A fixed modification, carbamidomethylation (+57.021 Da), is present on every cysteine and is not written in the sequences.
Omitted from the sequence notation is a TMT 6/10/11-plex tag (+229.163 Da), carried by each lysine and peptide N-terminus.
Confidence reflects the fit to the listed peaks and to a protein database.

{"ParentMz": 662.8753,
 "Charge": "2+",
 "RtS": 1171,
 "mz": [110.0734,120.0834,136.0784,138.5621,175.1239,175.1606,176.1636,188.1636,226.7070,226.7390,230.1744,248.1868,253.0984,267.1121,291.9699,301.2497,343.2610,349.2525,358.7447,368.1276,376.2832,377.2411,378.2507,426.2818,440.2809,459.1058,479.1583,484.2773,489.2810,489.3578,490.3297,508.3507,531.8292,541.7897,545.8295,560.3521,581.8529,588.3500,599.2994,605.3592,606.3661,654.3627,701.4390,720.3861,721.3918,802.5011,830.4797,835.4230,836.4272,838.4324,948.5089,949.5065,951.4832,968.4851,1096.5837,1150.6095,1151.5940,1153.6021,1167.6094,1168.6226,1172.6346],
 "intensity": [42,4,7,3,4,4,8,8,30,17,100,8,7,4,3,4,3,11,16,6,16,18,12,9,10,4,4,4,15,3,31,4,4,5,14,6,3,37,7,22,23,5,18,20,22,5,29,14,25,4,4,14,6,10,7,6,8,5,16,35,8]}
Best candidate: FLDDDNK [0.50]; else FIDDDNK [0.50]
These differ only by I and L, which have the same mass.
Fragment matches (top candidate):
Imm-F: 120.0834
intact tag: 230.1744
a1: 349.2525
y1: 376.2832
b1: 377.2411
b2: 490.3297
b3: 605.3592
prec-NH3^2: 654.3627
b4: 720.3861
b5: 835.4230
y6: 948.5089

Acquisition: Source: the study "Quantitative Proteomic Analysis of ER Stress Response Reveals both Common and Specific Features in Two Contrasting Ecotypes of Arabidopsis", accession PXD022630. Taxon: Arabidopsis thaliana. Recorded for this sample: material: whole seedlings. Digestion was done with trypsin. Instrument: Q Exactive, HCD.